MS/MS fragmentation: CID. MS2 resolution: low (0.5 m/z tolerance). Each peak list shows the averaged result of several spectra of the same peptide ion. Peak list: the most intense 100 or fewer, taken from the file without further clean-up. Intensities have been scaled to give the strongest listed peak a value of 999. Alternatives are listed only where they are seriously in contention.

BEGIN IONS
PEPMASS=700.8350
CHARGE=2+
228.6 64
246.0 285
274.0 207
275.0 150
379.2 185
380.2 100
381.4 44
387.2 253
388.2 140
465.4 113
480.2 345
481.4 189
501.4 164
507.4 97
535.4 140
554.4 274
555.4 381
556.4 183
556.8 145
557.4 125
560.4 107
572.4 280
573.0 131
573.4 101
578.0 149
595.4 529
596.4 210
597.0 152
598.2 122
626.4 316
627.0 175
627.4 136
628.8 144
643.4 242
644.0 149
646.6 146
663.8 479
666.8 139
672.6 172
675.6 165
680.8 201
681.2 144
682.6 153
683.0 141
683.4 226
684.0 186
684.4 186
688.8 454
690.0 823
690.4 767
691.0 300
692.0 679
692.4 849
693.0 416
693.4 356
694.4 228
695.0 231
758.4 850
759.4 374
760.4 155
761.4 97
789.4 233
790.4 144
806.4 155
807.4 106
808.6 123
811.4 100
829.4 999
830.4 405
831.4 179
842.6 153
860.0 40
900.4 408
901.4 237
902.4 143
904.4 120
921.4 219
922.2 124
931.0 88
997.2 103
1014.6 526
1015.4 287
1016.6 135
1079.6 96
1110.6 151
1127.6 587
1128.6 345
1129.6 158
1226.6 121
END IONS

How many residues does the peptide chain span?
12 amino acid residues.

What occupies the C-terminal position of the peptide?
Residue: arginine (R).

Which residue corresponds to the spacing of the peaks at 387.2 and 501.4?
gap=114.2; residue=asparagine (N); residue mass=114.0

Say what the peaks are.
b2: 274.0
y3: 379.2
b3: 387.2
y4: 480.2
b4: 501.4
b5-18: 554.4
b5-17 or y10-18^2: 555.4
b5: 572.4
y5: 595.4
y5 M+1: 596.4
b6: 643.4
precursor-18^2: 692.0
y6: 758.4
y6 M+1: 759.4
b7-17: 789.4
b7-17 M+1: 790.4
b7: 806.4
y7-18: 811.4
y7: 829.4
y7 M+1: 830.4
y8: 900.4
y8 M+1: 901.4
b8-17: 904.4
b8: 921.4
y9: 1014.6
y9 M+1: 1015.4
b10: 1079.6
y10-17: 1110.6
y10: 1127.6
y10 M+1: 1128.6
b11: 1226.6

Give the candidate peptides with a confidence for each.
1. C(cam)ILNAAYDTGFR, probability 99%

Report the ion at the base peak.
The peak at m/z 829.4 is assigned to y7, which represents the last 7 residues (AYDTGFR), charge 1+.

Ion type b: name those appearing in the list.
b2, b3, b4, b5, b6, b7, b8, b10 and b11.

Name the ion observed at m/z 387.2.
You are looking at b3 at m/z 387.2, which corresponds to the first 3 residues (CIL), charge 1+.

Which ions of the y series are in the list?
y3, y4, y5, y6, y7, y8, y9 and y10.